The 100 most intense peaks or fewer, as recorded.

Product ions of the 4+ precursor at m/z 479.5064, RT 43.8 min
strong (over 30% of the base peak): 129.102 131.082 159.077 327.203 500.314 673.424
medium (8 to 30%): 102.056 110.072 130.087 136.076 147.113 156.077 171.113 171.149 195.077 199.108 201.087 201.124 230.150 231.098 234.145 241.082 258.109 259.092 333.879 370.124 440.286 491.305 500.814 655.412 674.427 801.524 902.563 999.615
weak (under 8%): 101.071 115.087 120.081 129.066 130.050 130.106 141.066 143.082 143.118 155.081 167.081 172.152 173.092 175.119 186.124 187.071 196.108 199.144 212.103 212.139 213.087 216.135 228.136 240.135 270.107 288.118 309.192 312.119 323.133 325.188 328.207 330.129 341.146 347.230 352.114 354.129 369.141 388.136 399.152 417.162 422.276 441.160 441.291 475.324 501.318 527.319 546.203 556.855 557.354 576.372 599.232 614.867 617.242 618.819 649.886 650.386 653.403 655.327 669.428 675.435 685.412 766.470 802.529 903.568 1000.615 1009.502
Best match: SAEEEAADLPTKPTKISK
ID confidence: very high, 99%
Close rivals: none found
Modified residues: none; Chemical formula: C82H139N21O31; Error: +1.0 ppm; Intensity explained: 65%; Protein match: PEST proteolytic signal-containing nuclear protein (PCNP, Q8WW12); Position in protein: 53-70; Protein's organism: Homo sapiens; Neutral mass: 1913.996 Da; Residues whose order the peaks leave open: S1-A2, A7-D8
Fragment assignments:
y1: 147.113
y2: 234.145
y3: 347.230
y4: 475.324
y5: 576.372
y6: 673.424
y7: 801.524
y8: 902.563
y9: 999.615
y9^2+: 500.314
y9^3+: 333.879
y10^2+: 556.855
y12^2+: 649.886
y13^2+: 685.412
b2: 159.077
b3: 288.118
b4: 417.162
b5: 546.203
b6: 617.242
y1-H2O: 129.102
y1-NH3: 130.087
y2-H2O: 216.135
y6-H2O: 655.412
y9-H2O^2+: 491.305
b2-H2O: 141.066
b3-H2O: 270.107
b4-H2O: 399.152
b6-H2O: 599.232
a2: 131.082
internal AAD: 258.109
internal PTK-H2O: 309.192
internal AEE-H2O: 312.119
internal PTK: 327.203
internal AEE: 330.129
internal EEE-H2O: 370.124
internal EEE: 388.136
internal LPTK: 440.286
internal PTKIS: 527.319
internal PTKPTK: 653.403
imm E: 102.056
y1-H2O iso1: 130.106
internal PTK iso1: 328.207
internal LPTK iso1: 441.291
y9^2+ iso1: 500.814
y9^2+ iso2: 501.318
y10^2+ iso1: 557.354
y12^2+ iso1: 650.386
y6 iso1: 674.427
y6 iso2: 675.435
y7 iso1: 802.529
y8 iso1: 903.568
y9 iso1: 1000.615

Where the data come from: Origin (species): Homo sapiens. Recorded for this sample: material: peripheral blood mononuclear cells; treatment: inflammatory stimulation; extract: cytoplasmic protein fraction; method: Q Exactive, shotgun LC-MS/MS. Proteins were proteolysed with trypsin. Fragmentation = HCD.